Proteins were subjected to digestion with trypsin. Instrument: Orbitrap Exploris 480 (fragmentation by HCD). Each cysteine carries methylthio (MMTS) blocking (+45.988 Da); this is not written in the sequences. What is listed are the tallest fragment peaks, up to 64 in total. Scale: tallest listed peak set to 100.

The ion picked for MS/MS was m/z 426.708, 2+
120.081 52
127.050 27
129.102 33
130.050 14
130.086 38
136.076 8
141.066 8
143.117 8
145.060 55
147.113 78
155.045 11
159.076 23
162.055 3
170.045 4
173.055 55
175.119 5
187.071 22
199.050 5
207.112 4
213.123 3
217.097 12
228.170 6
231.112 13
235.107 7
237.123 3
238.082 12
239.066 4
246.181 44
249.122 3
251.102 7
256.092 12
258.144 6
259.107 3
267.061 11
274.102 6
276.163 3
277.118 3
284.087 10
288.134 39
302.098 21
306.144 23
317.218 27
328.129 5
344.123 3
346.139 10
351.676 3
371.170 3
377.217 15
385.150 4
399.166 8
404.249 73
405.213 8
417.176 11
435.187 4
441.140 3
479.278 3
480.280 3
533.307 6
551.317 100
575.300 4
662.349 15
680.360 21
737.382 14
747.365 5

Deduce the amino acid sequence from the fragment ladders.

The precursor's neutral mass is 851.401 Da, given m/z 426.708 and charge 2+.

The y series is read from the C-terminus and starts from water plus a proton (19.018):
y1 147.113: +128.095 = K
y2 246.181: +99.068 = V
y3 317.218: +71.037 = A
y4 404.249: +87.031 = S
y5 551.317: +147.068 = F
y6 680.360: +129.043 = E
y7 737.382: +57.022 = G
The whole peptide (MH+) lies 115.03 above the last y ion, matching D

Reading the b ions from the N-terminus, with a proton (1.007) as the start:
b2 173.055: +172.048 = a gap, perhaps D + G
b3 302.098: +129.043 = E

Peptide match DGEFSAVK; calc. mass 851.402 Da.

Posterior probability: 99%
Annotation: 551.317 [y5], 147.113 [y1], 404.249 [y4], 173.055 [b2], 145.060 [a2], 120.081 [immonium F], 246.181 [y2], 288.134 [FSA-H2O internal], 130.086 [y1-NH3], 129.102 [y1-H2O], 317.218 [y3], 159.076 [SA internal], 306.144 [FSA internal], 187.071 [GE internal], 302.098 [b3], 680.360 [y6], 662.349 [y6-H2O], 737.382 [y7], 217.097 [FS-H2O internal], 155.045 [b2-H2O], 284.087 [b3-H2O], 141.066 [SA-H2O internal], 405.213 [FSAV internal], 235.107 [FS internal], 533.307 [y5-H2O], 274.102 [a3], 258.144 [SAV internal], 228.170 [y2-H2O], 435.187 [EFSA internal], 207.112 [FS-CO internal], 249.122 [EF-CO internal], 276.163 [y5²⁺], 277.118 [EF internal], 259.107 [EF-H2O internal]